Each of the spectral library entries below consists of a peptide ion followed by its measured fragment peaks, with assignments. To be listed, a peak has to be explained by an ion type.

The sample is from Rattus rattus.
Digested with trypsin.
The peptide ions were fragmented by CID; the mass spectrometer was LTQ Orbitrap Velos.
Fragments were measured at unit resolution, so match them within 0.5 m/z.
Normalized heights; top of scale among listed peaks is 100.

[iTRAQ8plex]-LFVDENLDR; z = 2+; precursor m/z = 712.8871
1) mass=390.4;height=9 [a1]
2) mass=418.4;height=48 [b1]
3) mass=419.4;height=8 [b1 13C]
4) mass=500.3;height=5 [y4-NH3]
5) mass=517.2;height=22 [y4]
6) mass=518.2;height=5 [y4 13C]
7) mass=537.4;height=8 [a2]
8) mass=565.4;height=26 [b2]
9) mass=566.4;height=5 [b2 13C]
10) mass=628.4;height=17 [y5-H2O]
11) mass=646.4;height=81 [y5]
12) mass=647.4;height=18 [y5 13C]
13) mass=664.5;height=22 [b3]
14) mass=761.4;height=25 [y6]
15) mass=762.5;height=11 [y6 13C]
16) mass=779.6;height=56 [b4]
17) mass=780.5;height=16 [b4 13C]
18) mass=860.5;height=29 [y7]
19) mass=861.5;height=13 [y7 13C]
20) mass=908.6;height=16 [b5]
21) mass=1007.6;height=100 [y8]
22) mass=1008.6;height=41 [y8 13C]
23) mass=1022.7;height=5 [b6]
24) mass=1250.6;height=28 [b8]
25) mass=1251.7;height=16 [b8 13C]
Confidence in the match: 99%

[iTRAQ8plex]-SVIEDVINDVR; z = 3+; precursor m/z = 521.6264
1) mass=175.1;height=7 [y1]
2) mass=274.3;height=39 [y2]
3) mass=308.8;height=5 [y5++]
4) mass=358.3;height=7 [y6++]
5) mass=389.3;height=11 [y3]
6) mass=390.3;height=2 [y3 13C]
7) mass=392.3;height=3 [b1]
8) mass=424.9;height=22 [b5++]
9) mass=474.5;height=61 [b6++]
10) mass=480.4;height=5 [y8++]
11) mass=486.3;height=6 [y4-NH3]
12) mass=491.3;height=26 [b2]
13) mass=492.4;height=3 [b2 13C]
14) mass=530.9;height=14 [b7++]
15) mass=536.9;height=3 [y9++]
16) mass=599.4;height=7 [y5-NH3]
17) mass=604.4;height=29 [b3]
18) mass=605.4;height=5 [b3 13C]
19) mass=616.4;height=100 [y5]
20) mass=617.4;height=22 [y5 13C]
21) mass=645.2;height=9 [b9++]
22) mass=695.1;height=14 [b10++]
23) mass=733.5;height=10 [b4]
24) mass=734.6;height=2 [b4 13C]
25) mass=830.5;height=10 [y7]
26) mass=831.6;height=4 [y7 13C]
27) mass=848.5;height=47 [b5]
28) mass=849.5;height=11 [b5 13C]
29) mass=947.5;height=22 [b6]
30) mass=948.6;height=7 [b6 13C]
31) mass=959.5;height=3 [y8]
32) mass=960.6;height=2 [y8 13C]
Confidence in the match: 99%

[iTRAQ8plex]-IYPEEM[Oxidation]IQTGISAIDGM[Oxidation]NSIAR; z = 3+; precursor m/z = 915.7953
1) mass=359.3;height=9 [y3]
2) mass=418.4;height=39 [b1]
3) mass=560.4;height=8 [y5]
4) mass=581.4;height=63 [b2]
5) mass=582.4;height=14 [b2 13C]
6) mass=663.0;height=9 [b8++]
7) mass=707.4;height=13 [y6]
8) mass=713.6;height=29 [b9++]
9) mass=742.1;height=22 [b10++]
10) mass=764.4;height=65 [y7]
11) mass=765.5;height=21 [y7 13C]
12) mass=775.3;height=12 [y15++]
13) mass=789.4;height=9 [b4-H2O or b11-H2O++]
14) mass=798.7;height=34 [b11++]
15) mass=833.2;height=33 [b12-H2O++]
16) mass=842.2;height=25 [b12++]
17) mass=861.5;height=8 [y8-H2O]
18) mass=862.5;height=11 [y8-NH3]
19) mass=868.7;height=16 [b13-H2O++]
20) mass=879.5;height=100 [y8]
21) mass=880.4;height=41 [y8 13C]
22) mass=934.2;height=14 [b14++]
23) mass=974.5;height=12 [y9-H2O]
24) mass=991.7;height=10 [b15++]
25) mass=992.5;height=76 [y9]
26) mass=993.6;height=34 [y9 13C]
27) mass=1063.6;height=32 [y10]
28) mass=1064.6;height=16 [y10 13C]
29) mass=1083.0;height=9 [y20++]
30) mass=1083.7;height=24 [b6]
31) mass=1084.6;height=12 [b6 13C]
32) mass=1132.6;height=12 [y11-H2O]
33) mass=1133.6;height=15 [y11-NH3]
34) mass=1150.6;height=63 [y11 or b18++]
35) mass=1194.2;height=22 [b19++]
36) mass=1196.6;height=22 [b7]
37) mass=1197.7;height=13 [b7 13C]
38) mass=1250.9;height=14 [b20++]
39) mass=1286.4;height=26 [b21++]
40) mass=1324.6;height=26 [b8]
41) mass=1325.7;height=11 [b8 13C]
42) mass=1425.7;height=9 [b9]
43) mass=1426.8;height=8 [b9 13C]
44) mass=1595.8;height=14 [b11]
45) mass=1596.9;height=14 [b11 13C]
Confidence in the match: 99%